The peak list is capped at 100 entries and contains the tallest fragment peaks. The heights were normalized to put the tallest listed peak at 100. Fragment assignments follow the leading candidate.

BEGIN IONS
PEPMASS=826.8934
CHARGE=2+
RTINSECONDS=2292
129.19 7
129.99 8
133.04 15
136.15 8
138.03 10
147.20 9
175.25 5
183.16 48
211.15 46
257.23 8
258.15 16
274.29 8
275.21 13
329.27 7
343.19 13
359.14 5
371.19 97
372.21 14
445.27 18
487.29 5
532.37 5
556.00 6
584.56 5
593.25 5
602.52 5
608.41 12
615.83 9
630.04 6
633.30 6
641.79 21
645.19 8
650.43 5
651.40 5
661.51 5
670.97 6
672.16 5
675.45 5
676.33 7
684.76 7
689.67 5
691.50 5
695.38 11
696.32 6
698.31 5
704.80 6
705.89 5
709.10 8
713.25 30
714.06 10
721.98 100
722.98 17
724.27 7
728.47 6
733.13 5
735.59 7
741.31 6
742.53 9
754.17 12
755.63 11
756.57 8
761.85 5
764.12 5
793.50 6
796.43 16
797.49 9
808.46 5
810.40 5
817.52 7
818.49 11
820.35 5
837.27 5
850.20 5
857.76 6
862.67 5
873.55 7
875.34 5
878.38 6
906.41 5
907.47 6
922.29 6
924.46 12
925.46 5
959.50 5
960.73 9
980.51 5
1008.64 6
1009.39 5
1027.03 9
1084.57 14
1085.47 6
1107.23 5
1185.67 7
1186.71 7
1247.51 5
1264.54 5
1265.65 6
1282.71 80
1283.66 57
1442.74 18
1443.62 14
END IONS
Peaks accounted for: {"y1-H2O": 129.19, "imm Y": 136.15, "y1": 147.20, "a2": 183.16, "b2": 211.15, "y2-H2O": 257.23, "y2-NH3": 258.15, "y2": 275.21, "a3": 343.19, "b3": 371.19, "b3 13C": 372.21, "y4": 445.27, "y10²⁺": 593.25, "y5": 608.41, "y11²⁺": 641.79, "y6": 695.38, "y6 13C": 696.32, "y12²⁺": 721.98, "y7": 796.43, "y7 13C": 797.49, "y8-H2O": 906.41, "y8-NH3": 907.47, "y8": 924.46, "y8 13C": 925.46, "y9": 1084.57, "y9 13C": 1085.47, "y10": 1185.67, "b11-H2O": 1247.51, "y11-H2O": 1264.54, "y11": 1282.71, "y11 13C": 1283.66, "y12": 1442.74, "y12 13C": 1443.62}
Best hit: PIC(+57.02)PTC(+57.02)QTSYGIQK
Confidence in the match: 0.99
Mods: carbamidomethylation on C3 and carbamidomethylation on C6; Explained intensity: 60%; Species: Homo sapiens; Observed mass: 1651.772 Da; Order not fixed by the main ion series: P1-I2, G11-I12

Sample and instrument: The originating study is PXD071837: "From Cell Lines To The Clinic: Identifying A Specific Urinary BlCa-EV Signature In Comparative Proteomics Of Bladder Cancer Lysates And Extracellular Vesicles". The sample under study is from Homo sapiens. Digested with trypsin. Instrument used: Orbitrap Eclipse. Fragmentation used: HCD. Expect fragment mass errors of up to 0.5 m/z.